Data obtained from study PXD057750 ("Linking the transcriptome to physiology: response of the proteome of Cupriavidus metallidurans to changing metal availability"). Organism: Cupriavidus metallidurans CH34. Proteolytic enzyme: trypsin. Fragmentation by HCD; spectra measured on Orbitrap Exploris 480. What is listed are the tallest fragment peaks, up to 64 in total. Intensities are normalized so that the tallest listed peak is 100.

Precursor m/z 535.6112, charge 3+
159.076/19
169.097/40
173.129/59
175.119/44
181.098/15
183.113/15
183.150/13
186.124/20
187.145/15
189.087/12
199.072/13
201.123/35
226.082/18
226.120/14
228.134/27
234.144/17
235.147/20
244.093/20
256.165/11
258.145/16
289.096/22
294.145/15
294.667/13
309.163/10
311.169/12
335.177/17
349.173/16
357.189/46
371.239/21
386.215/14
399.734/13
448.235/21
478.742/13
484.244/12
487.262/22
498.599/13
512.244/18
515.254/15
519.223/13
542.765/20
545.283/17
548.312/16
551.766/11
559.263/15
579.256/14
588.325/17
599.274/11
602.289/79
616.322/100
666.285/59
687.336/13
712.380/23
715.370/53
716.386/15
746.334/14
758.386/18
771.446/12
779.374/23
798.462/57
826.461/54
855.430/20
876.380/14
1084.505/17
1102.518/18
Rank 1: YQRPAPILSEM[+15.9949]QR - very high
Modifications: oxidation on M11 | Calculated monoisotopic mass: 1603.8141 Da | Error: -1.4 ppm | Share of listed intensity explained: 44% | Bonds covered: 8 of 12 | Source protein: Response regulator of C4-dicarboxylate transportsystem (dctD, Q1LRW0) | Position in protein: 341-353 | Protein's organism: Cupriavidus metallidurans | Neutral mass: 1603.812 Da | Stretches of unproven order: Y1-R3, E10-Q12
Annotated peaks: 175.119 is y1 | 357.189 is b6²⁺ | 386.215 is y3-CH4SO | 448.235 is b3 | 515.254 is y4-CH4SO | 545.283 is b4 | 579.256 is y4 | 588.325 is a5 | 602.289 is y5-CH4SO | 616.322 is b5 | 666.285 is y5 | 687.336 is internal PILSEM[+15.9949] | 712.380 is y12-H2O²⁺ | 715.370 is y6-CH4SO | 779.374 is y6 | 798.462 is a7 | 826.461 is b7